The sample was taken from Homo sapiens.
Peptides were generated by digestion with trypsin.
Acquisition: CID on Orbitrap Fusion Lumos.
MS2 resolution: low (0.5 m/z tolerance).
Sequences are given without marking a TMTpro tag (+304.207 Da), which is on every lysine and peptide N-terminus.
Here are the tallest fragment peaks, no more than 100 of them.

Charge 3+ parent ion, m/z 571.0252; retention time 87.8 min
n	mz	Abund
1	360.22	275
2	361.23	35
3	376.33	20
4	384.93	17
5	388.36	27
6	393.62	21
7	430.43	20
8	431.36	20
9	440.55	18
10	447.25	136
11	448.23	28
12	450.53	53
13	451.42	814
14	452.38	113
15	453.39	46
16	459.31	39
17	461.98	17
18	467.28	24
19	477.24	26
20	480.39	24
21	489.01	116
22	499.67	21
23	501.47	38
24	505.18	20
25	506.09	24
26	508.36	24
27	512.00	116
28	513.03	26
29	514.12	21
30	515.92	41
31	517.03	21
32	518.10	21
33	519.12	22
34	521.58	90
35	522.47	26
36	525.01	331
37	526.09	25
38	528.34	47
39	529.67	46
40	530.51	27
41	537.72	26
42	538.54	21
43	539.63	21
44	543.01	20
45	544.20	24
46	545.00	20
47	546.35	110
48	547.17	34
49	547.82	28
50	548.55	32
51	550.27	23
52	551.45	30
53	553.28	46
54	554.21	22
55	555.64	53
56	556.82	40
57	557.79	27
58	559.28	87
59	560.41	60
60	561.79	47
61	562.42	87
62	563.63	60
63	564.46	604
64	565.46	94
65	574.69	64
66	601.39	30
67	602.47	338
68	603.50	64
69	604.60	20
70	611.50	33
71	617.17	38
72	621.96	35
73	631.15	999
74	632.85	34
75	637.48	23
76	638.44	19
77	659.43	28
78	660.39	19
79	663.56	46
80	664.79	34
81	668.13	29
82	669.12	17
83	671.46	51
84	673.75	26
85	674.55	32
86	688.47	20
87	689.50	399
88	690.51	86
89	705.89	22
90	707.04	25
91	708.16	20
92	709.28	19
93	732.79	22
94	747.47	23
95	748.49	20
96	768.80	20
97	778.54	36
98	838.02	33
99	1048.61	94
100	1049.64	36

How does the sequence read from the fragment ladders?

With m/z 571.0252 and charge 3+, the precursor has a neutral mass of 1710.054 Da.

The y series is read from the C-terminus and starts from water plus a proton (19.018):
y1 451.42: +432.40 = K(+304.21)
y2 564.46: +113.04 = L/I
y3 663.56: +99.10 = V
y4 778.54: +114.98 = D
MH+ - last y ion: 932.52 = an open gap

b ions in order from the N-terminus, measured from a proton (1.007):
b1 376.33: +375.32 = A with the terminal +304.21
b3 602.47: +226.14 = a gap that may be E + P, or L/I + L/I (this step gives no order)
b4 689.50: +87.03 = S
b? 1048.61: +359.11 = an open gap
The gap from the last b ion to the whole peptide (MH+, less water) is 644.44, which corresponds to an open gap

From b 689.50, y 778.54 and the neutral mass: 244.03 = a gap that may be D + E, or F + P, or L/I + M, or M(+15.99) + P (this step gives no order)

These steps get as far as A(226.14 Da)S(244.03 Da)DVLK, leaving the gaps open. Leu and Ile weigh the same, so both are written L.

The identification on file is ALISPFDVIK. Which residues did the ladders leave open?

226.14 Da is LI, whose residues add up to 226.168.
244.03 Da is PF, whose residues add up to 244.121.
Calculated mass 1710.058 Da; observed 1710.054 Da.

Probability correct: 0.99
Peaks accounted for: 376.33 = b1+; 451.42 = y1+; 452.38 = y1+ iso1; 512.00 = y6++; 525.01 = b7++; 546.35 = y7-H2O++ or y2-H2O+; 564.46 = y2+; 565.46 = y2+ iso1; 602.47 = b3+; 603.50 = b3+ iso1; 631.15 = b9++; 663.56 = y3+; 671.46 = b4-H2O+; 689.50 = b4+; 690.51 = b4+ iso1; 778.54 = y4+; 1048.61 = b7+; 1049.64 = b7+ iso1